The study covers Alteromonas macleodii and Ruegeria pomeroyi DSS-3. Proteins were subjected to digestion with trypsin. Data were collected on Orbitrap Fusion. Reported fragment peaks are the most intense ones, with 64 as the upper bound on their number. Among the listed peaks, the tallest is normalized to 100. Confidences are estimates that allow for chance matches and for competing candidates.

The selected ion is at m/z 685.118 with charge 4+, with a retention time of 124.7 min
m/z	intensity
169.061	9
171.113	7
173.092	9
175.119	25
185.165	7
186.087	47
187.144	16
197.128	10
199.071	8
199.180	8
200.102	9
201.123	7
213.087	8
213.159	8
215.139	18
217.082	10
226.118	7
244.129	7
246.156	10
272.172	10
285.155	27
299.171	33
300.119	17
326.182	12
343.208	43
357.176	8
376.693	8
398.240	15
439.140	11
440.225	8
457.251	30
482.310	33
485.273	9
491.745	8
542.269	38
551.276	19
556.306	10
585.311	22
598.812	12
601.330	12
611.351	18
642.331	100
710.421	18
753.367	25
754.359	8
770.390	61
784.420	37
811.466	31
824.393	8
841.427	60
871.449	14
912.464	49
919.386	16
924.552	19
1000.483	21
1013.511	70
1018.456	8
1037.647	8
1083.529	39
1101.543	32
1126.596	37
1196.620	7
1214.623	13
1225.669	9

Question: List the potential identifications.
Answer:
#1 AGIDKAEVSETILGQVLTAAQGQNPAR: secure

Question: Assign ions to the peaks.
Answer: y6 (642.331); y10 (1013.511); y7 (770.390); y8 (841.427); y9 (912.464); internal GQ (186.087); y3 (343.208); b11-H2O (1083.529); b11-H2O++ (542.269); y11 (1126.596); b8 (784.420); internal LGQ (299.171); b11 (1101.543); y4 (457.251); internal GQV (285.155); y1 (175.119); y7-NH3 (753.367); y5 (585.311); b11++ (551.276); internal TI (215.139); internal TI-CO (187.144); internal LGQV (398.240); b9 (871.449); b12 (1214.623); y3-NH3 (326.182); b12-H2O++ (598.812); y2 (246.156); b6 (556.306); internal TI-H2O (197.128); internal SE (217.082); b5 (485.273); y12 (1225.669); internal AQ (200.102); internal TA (173.092); y4-NH3 (440.225); y8-NH3 (824.393); b4 (357.176); internal VL (213.159); b10-H2O++ (491.745); internal SE-H2O (199.071); b12-H2O (1196.620); internal GI (171.113); internal VL-CO (185.165); internal DK (244.129)

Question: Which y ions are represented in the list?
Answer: y1, y2, y3, y4, y5, y6, y7, y8, y9, y10, y11 and y12.

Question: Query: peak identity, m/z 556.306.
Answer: That's b6 at m/z 556.306, in other words the first 6 residues (AGIDKA), charge 1+.

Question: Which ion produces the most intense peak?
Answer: The signal at m/z 642.331 is annotated y6: the last 6 residues (GQNPAR), charge 1+.